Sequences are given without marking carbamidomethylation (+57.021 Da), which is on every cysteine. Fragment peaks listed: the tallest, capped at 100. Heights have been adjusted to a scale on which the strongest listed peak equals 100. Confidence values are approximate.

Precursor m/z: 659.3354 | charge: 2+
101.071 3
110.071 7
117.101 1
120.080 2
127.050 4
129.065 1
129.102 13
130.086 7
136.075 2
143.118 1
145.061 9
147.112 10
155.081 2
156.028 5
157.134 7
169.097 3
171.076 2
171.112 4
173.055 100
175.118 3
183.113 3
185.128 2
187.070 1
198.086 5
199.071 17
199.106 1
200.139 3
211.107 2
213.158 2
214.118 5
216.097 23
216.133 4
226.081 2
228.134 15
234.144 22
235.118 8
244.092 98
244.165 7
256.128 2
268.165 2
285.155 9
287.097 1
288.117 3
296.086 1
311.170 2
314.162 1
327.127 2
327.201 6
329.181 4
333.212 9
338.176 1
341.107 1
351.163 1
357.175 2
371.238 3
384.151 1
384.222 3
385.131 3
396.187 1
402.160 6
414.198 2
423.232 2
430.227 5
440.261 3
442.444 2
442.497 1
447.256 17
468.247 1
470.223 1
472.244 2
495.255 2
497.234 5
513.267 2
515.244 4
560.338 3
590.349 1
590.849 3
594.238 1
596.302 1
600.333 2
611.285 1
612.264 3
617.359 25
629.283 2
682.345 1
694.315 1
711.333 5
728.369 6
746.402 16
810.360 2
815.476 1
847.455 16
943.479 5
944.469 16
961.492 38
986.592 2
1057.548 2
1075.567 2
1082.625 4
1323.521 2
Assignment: DGAINTEGLNVSK
Probability correct: 99%
Other candidates: nothing close
Mods: none | Molecular formula: C54H92N16O22 | Theoretical neutral mass: 1316.6572 Da | Precursor mass error: -0.7 ppm | Protein: Phosphoenolpyruvate carboxykinase [GTP] (pckG, A0AA87NJW4)
Ions assigned: 101.071 internal GA-CO, 129.065 internal GA, 129.102 y1-H2O, 130.086 y1-NH3, 143.118 internal GL-CO, 145.061 a2, 147.112 y1, 157.134 internal AI-CO, 171.112 internal GL, 173.055 b2, 185.128 internal AI, 187.070 internal EG, 200.139 internal IN-CO, 214.118 internal NV, 216.097 a3, 216.133 y2-H2O, 226.081 b3-H2O, 228.134 internal IN, 234.144 y2, 244.092 b3, 285.155 internal GLN, 288.117 internal TEG, 327.201 internal LNV, 329.181 a4, 333.212 y3, 357.175 b4, 384.222 internal GLNV, 402.160 internal NTEG, 414.198 internal EGLN, 430.227 y4-NH3, 447.256 y4, 472.244 y9-H2O++, 560.338 y5, 600.333 y6-NH3, 617.359 y6, 746.402 y7, 847.455 y8, 943.479 y9-H2O, 944.469 y9-NH3, 961.492 y9, 1057.548 y10-NH3

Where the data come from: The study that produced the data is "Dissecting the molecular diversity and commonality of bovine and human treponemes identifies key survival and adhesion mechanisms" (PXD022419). Conditions of this sample: material: cell pellet. For digestion, trypsin was used. Data acquired on Q Exactive.